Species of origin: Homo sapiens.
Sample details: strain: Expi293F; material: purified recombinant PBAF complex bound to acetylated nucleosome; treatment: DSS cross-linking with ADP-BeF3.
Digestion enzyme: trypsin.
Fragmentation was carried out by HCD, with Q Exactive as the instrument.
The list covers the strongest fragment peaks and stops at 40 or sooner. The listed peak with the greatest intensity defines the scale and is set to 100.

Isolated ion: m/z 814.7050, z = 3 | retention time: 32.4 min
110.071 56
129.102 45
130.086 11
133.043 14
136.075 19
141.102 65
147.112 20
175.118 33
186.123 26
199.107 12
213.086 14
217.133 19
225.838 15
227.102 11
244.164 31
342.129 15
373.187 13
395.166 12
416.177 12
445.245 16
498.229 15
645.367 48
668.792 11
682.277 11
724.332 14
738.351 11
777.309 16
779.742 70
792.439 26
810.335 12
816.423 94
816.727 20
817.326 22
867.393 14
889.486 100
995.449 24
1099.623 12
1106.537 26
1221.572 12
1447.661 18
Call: KSEAQH[Carbamidomethyl]EQPEDGC[Carbamidomethyl]PFGALTQR, 0.40 / [Carbamidomethyl]-KSEAQHEQPEDGC[Carbamidomethyl]PFGALTQR, 0.20 / K[Carbamidomethyl]SEAQHEQPEDGC[Carbamidomethyl]PFGALTQR, 0.10 / KSE[Carbamidomethyl]AQHEQPEDGC[Carbamidomethyl]PFGALTQR, 0.10 / another sequence or form, 0.20
Peaks accounted for (first sequence): 175.118 is y1 +R; 645.367 is y6; 792.439 is y7 +F; 889.486 is y8 +P; 445.245 is y8++; 1106.537 is y10 +GC[Carbamidomethyl]; 1447.661 is y13 +PED; 724.332 is y13++; 738.351 is b6; 867.393 is b7 +E; 995.449 is b8 +Q; 498.229 is b8++; 668.792 is b11++ +PED; 777.309 is b13++ +GC[Carbamidomethyl]; 199.107 is b2-NH3; 817.326 is b14-NH3++; 227.102 is int PE; 342.129 is int PED; 373.187 is int PFGA; 416.177 is int SEAQ; 110.071 is immonium H; 133.043 is immonium C(cam)